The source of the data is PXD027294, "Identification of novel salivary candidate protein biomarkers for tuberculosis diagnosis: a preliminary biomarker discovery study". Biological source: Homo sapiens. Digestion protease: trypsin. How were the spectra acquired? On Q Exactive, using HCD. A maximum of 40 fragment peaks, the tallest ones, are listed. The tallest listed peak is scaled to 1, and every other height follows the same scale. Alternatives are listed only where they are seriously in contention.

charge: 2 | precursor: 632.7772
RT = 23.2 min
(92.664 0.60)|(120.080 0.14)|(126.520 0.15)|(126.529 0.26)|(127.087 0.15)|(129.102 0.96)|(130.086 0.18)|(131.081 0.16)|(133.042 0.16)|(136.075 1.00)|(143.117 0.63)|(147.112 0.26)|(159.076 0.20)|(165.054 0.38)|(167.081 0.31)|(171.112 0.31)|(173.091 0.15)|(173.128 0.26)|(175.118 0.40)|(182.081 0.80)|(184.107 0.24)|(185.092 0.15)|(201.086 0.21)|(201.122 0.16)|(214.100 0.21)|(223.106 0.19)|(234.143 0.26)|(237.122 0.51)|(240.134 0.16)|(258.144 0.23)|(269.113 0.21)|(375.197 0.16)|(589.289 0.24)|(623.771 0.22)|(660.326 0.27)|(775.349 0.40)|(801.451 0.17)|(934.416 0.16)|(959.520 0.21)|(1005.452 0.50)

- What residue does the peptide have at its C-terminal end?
  Arginine, R.

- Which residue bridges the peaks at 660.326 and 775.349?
  Subtraction gives 115.023, which matches the residue mass of aspartate (D) (115.027).

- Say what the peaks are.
  - y1 +R, 175.12
- y3 +AE, 375.20
- y5 +VD, 589.29
- y6 +A, 660.33
- y7 +D, 775.35
- y9 +TE, 1005.45
- precursor-H2O^2, 623.77

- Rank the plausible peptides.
  #1 QMTEDAVDAER [99%]

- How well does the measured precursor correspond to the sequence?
  Theoretical m/z = 632.7773, thus error = -0.2 ppm.

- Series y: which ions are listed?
  y1, y3, y5, y6, y7 and y9.

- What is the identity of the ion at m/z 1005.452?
  Ion: y9. m/z: 1005.452. Corresponds to the last 9 residues (TEDAVDAER), charge 1+.

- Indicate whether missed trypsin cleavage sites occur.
  No site was missed.